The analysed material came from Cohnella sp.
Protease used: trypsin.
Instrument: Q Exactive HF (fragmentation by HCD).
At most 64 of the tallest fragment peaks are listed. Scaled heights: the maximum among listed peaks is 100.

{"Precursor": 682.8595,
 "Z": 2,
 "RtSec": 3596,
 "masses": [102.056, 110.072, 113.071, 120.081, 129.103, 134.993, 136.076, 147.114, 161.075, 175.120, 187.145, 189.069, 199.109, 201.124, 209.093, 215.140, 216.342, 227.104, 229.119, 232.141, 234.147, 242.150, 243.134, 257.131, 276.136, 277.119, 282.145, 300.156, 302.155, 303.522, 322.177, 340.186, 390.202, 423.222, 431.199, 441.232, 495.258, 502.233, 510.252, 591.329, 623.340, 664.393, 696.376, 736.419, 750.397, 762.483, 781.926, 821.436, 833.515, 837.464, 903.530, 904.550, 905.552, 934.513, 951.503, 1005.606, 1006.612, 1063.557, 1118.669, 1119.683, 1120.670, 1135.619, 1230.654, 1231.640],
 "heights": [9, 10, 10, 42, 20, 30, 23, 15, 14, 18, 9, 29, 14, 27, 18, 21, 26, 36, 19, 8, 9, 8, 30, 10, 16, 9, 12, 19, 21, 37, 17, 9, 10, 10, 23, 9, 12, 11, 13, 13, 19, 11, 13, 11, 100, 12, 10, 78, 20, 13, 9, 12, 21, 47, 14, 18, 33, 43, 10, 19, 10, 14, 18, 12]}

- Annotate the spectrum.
  y1+ 175.120; y6+ 750.397; y7+ 821.436; y8+ 934.513; y9+ 1063.557; b2+ 189.069; b3+ 302.155; b4+ 431.199; a2+ 161.075; immonium E 102.056; immonium Y 136.076

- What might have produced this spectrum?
  GMIEIAPLAYMR (prob. 0.99)
Likely co-fragmented peptide: EVALNTIIFMGR (2+), giving b2+ 229.119; y2+ 232.141; b3+ 300.156; y4+ 510.252; y6+ 736.419; y7+ 837.464; y8+ 951.503